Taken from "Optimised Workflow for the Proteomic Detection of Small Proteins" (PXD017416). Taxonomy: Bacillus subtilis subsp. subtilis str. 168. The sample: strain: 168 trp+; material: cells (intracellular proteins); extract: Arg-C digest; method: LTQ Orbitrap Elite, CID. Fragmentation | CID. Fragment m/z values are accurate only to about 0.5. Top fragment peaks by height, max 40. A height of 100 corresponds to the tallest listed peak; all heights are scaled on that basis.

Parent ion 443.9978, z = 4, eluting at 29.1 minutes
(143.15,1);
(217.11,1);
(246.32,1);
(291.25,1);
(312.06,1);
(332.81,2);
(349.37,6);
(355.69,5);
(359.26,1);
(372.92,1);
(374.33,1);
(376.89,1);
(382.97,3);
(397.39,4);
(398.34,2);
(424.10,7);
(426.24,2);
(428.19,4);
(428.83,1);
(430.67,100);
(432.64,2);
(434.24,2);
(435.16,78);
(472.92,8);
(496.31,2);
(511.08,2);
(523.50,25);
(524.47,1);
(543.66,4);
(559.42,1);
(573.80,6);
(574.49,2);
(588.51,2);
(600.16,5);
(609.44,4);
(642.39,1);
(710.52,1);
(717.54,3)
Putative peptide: IDLSQAEAVMDLIRAK, probable, 90%
Molecular formula: C76H133N21O25S
Protein match: tRNA modification GTPase MnmE (mnmE, P25811)
Measured neutral mass: 1771.962 Da
Order not fixed by the main ion series: I1-K16
Peak assignments: -